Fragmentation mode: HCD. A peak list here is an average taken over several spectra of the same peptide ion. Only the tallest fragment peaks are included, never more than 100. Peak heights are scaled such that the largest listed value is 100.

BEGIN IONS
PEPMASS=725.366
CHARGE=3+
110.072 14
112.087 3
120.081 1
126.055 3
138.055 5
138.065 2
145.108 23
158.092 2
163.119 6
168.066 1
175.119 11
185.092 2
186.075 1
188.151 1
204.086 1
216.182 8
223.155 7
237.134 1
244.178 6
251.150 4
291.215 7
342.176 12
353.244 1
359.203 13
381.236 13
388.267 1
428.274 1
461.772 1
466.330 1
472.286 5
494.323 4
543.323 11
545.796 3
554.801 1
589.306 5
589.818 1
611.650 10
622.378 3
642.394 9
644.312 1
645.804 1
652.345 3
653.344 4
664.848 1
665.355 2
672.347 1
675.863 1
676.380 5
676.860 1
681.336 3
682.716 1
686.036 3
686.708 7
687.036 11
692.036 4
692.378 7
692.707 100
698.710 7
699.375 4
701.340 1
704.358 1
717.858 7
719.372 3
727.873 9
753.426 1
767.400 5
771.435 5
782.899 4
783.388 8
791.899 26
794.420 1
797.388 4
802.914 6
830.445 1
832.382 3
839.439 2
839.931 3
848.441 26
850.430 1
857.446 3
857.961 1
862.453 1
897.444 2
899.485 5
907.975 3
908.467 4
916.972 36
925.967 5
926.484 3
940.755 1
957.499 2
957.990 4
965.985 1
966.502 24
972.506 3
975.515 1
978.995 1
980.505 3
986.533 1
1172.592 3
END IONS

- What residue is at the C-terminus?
  Arginine [R].

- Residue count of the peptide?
  A total of 18 residues.

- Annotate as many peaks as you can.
  * 692.71 = precursor-H3PO4^3+
* 916.97 = y17-H3PO4^2+
* 791.90 = y15-H3PO4^2+
* 848.44 = y16-H3PO4^2+
* 145.11 = cleaved tag
* 110.07 = imm H
* 381.24 = b2
* 359.20 = y3
* 342.18 = y3-NH3
* 543.32 = y5
* 175.12 = y1
* 642.39 = y6
* 727.87 = y14-H3PO4^2+
* 216.18 = a1
* 717.86 = b12-H3PO4^2+
* 223.16 = internal HI-CO
* 244.18 = b1
* 802.91 = b14-H3PO4^2+
* 589.31 = b10-H3PO4^2+
* 472.29 = y4
* 767.40 = b13-H3PO4^2+
* 899.49 = y8
* 771.44 = y7
* 494.32 = b3
* 908.47 = b16-H3PO4^2+ isotope
* 251.15 = internal HI
* 653.34 = b11-H3PO4^2+
* 622.38 = b4
* 832.38 = y15-NH3^2+
* 545.80 = b9-H3PO4^2+
* 907.98 = b16-H3PO4^2+
* 1172.59 = y11
* 112.09 = imm R-NH3
* 158.09 = y1-NH3
* 665.36 = y12^2+ isotope
* 185.09 = internal PS
* 644.31 = y17^3+
* 753.43 = y7-H2O
* 986.53 = y9
* 589.82 = b10-H3PO4^2+ isotope
* 353.24 = a2
* 664.85 = y12^2+
* 466.33 = a3

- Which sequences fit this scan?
  #1 (itraq4)-VHIQGS(ph)RGESQEVALPSR - highly likely
#2 (itraq4)-VHIQGSRGES(ph)QEVALPSR - less likely
Too few site-determining ions to place the modification firmly.